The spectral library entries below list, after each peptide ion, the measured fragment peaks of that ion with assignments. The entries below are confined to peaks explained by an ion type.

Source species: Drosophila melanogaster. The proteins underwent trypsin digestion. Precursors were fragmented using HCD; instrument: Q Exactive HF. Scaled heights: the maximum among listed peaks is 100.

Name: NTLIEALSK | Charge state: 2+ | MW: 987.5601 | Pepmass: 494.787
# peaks
• 74.061,11 <imm(T)>
• 86.097,78 <imm(L/I)>
• 87.056,22 <a1>
• 129.102,12 <y1-H2O>
• 147.113,20 <y1>
• 188.103,65 <a2>
• 198.088,16 <b2-H2O>
• 216.098,50 <b2>
• 234.145,39 <y2>
• 311.172,20 <b3-H2O>
• 314.170,18 <int(IEA)>
• 347.229,16 <y3>
• 418.268,36 <y4>
• 427.254,24 <int(LIEA)>
• 547.311,56 <y5>
• 660.393,100 <y6>
• 773.477,67 <y7>
END
Conf.: 99%